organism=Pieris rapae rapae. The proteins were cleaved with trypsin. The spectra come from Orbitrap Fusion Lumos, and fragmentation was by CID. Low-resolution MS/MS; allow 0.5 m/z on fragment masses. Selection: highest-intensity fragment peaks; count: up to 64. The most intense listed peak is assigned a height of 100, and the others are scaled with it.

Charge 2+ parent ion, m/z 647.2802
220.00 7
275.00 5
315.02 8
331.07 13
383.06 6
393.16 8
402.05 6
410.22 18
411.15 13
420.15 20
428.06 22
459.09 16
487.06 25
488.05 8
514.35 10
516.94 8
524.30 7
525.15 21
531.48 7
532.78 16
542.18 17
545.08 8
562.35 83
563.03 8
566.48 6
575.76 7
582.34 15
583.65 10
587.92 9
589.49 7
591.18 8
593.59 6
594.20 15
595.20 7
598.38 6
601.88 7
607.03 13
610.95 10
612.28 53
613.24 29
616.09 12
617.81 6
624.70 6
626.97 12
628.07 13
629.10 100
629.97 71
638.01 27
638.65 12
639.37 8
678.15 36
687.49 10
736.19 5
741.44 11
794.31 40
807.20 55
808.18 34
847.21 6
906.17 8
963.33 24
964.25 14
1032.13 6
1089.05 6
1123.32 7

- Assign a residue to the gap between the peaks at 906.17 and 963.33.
  The residue matching the gap of 57.16 is glycine (G), residue mass 57.02.

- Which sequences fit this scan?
  GIC(cam)GVEAC(cam)NADK [0.99]

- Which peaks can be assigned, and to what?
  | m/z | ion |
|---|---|
| 315.02 | y3-H2O |
| 331.07 | b3 |
| 459.09 | a5 |
| 487.06 | b5 |
| 488.05 | b5 isotope |
| 562.35 | y10^2+ |
| 607.03 | y5 |
| 616.09 | b6 |
| 638.01 | precursor-H2O^2+ |
| 678.15 | y6 |
| 807.20 | y7 |
| 808.18 | y7 isotope |
| 847.21 | b8 |
| 906.17 | y8 |
| 963.33 | y9 |
| 964.25 | y9 isotope |
| 1123.32 | y10 |

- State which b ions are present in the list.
  b3, b5, b6 and b8.